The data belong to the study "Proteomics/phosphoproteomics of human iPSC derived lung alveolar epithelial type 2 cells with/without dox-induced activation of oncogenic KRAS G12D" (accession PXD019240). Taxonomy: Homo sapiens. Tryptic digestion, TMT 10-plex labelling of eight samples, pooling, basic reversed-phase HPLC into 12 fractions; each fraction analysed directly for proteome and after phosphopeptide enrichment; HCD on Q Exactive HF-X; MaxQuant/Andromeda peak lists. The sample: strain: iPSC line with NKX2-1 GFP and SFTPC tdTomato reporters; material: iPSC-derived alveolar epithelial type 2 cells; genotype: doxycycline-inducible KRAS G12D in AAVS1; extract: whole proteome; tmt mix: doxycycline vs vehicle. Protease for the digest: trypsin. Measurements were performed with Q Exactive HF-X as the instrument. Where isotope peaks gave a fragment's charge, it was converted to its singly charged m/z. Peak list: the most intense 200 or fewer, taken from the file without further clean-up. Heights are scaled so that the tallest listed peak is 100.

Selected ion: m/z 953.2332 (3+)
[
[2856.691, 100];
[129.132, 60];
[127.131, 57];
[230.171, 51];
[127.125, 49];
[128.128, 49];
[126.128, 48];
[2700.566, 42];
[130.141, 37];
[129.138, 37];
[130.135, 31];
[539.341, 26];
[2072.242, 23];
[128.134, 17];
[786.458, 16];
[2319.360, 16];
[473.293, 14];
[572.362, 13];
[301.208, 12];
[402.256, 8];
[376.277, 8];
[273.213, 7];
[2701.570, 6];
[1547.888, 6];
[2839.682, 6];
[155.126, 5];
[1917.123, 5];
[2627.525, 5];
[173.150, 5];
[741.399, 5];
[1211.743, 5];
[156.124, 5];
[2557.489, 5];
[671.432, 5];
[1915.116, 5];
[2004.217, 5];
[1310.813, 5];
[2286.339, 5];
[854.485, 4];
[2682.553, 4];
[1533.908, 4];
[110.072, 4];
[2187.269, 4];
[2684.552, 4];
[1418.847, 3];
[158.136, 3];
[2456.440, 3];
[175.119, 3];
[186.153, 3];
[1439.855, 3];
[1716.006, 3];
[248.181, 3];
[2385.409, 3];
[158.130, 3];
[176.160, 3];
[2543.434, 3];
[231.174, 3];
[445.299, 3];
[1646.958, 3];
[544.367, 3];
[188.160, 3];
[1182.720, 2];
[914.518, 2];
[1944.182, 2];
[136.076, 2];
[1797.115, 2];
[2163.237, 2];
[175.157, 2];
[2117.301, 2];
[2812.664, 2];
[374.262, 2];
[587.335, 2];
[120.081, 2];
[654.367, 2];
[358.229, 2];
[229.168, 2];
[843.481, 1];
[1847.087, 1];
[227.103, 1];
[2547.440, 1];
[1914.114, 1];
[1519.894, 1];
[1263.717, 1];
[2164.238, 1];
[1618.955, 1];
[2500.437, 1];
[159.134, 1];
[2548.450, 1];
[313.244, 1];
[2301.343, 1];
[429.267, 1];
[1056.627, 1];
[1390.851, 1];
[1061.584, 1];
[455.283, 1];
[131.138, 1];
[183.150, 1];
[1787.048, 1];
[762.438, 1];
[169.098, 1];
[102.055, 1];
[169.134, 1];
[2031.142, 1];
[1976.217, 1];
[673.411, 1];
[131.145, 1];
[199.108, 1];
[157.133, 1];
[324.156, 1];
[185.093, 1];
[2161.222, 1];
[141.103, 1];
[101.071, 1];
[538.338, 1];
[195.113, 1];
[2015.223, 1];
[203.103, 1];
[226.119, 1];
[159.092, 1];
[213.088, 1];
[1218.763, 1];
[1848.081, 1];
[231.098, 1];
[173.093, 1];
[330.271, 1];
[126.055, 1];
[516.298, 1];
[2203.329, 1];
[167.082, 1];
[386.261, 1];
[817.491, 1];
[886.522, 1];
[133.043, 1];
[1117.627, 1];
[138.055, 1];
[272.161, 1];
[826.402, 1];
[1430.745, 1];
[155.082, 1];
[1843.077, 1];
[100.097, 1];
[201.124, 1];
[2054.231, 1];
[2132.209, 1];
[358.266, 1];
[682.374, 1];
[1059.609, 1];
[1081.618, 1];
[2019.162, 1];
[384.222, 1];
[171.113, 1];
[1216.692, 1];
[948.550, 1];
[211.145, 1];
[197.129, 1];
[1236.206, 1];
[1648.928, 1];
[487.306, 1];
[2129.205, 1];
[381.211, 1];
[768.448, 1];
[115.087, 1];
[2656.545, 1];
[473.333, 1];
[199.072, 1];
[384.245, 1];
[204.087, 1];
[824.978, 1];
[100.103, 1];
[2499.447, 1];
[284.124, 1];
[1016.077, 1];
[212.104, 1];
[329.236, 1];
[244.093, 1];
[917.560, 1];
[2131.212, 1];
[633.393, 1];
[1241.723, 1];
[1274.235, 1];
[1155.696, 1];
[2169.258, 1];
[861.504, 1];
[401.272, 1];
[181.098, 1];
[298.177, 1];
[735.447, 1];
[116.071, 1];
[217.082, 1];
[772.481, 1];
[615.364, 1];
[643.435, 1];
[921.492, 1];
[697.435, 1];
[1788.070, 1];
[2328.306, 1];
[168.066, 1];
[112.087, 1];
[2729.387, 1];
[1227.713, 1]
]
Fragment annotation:
* 376.277 = y1 +K(tmt)
* 539.341 = y2 +Y
* 654.367 = y3 +D
* 741.399 = y4 +S
* 854.485 = y5 +L
* 1211.743 = y6 +K(tmt)
* 1310.813 = y7 +V
* 1439.855 = y8 +E
* 1797.115 = y9 +K(tmt)
* 1944.182 = y10 +F
* 2015.223 = y11 +A
* 2072.242 = y12 +G
* 2187.269 = y13 +D
* 2286.339 = y14 +V
* 2385.409 = y15 +V
* 2456.440 = y16 +A
* 2557.489 = y17 +T
* 301.208 = b1 +(tmt)-A
* 402.256 = b2 +T
* 473.293 = b3 +A
* 572.362 = b4 +V
* 671.432 = b5 +V
* 786.458 = b6 +D
* 843.481 = b7 +G
* 914.518 = b8 +A
* 1061.584 = b9 +F
* 1418.847 = b10 +K(tmt)
* 1547.888 = b11 +E
* 1646.958 = b12 +V
* 2004.217 = b13 +K(tmt)
* 2117.301 = b14 +L
* 2319.360 = b16 +SD
* 1241.723 = b17++ +Y
* 358.266 = y1-H2O
* 2054.231 = y12-H2O
* 2169.258 = y13-H2O
* 384.245 = b2-H2O
* 455.283 = b3-H2O
* 768.448 = b6-H2O
* 2301.343 = b16-H2O
* 273.213 = a1
* 374.262 = a2
* 445.299 = a3
* 544.367 = a4
* 643.435 = a5
* 886.522 = a8
* 1390.851 = a10
* 1519.894 = a11
* 1618.955 = a12
* 1976.217 = a13
* 155.082 = int. TA-H2O
* 171.113 = int. AV
* 173.093 = int. TA
* 201.124 = int. LS
* 244.093 = int. DGA
* 272.161 = int. TAV
* 487.306 = int. K(tmt)E
* 633.393 = int. GAFK(tmt)
* 673.411 = int. K(tmt)LSD
* 102.055 = immonium E
* 120.081 = immonium F
* 136.076 = immonium Y
* 230.171 = intact tag
* 126.128 = reporter
* 127.125 = reporter
* 127.131 = reporter
* 128.128 = reporter
* 128.134 = reporter
* 129.132 = reporter
* 129.138 = reporter
* 130.135 = reporter
* 130.141 = reporter
* 131.138 = reporter
* 131.145 = reporter
* 231.174 = intact tag M+1
Sequence: (tmt)-ATAVVDGAFK(tmt)EVK(tmt)LSDYK(tmt)
P(correct): 0.99
Other contenders: none found
Elemental formula: C120[13C]16H221N25[15N]4O36
Calculated monoisotopic mass: 2856.6772 Da
Precursor error: +0.2 ppm
Intensity explained: 69%
Backbone bonds with an ion: 17 of 17
Protein's organism: Homo sapiens
Neutral mass: 2856.678 Da
Order not shown by the fragments: none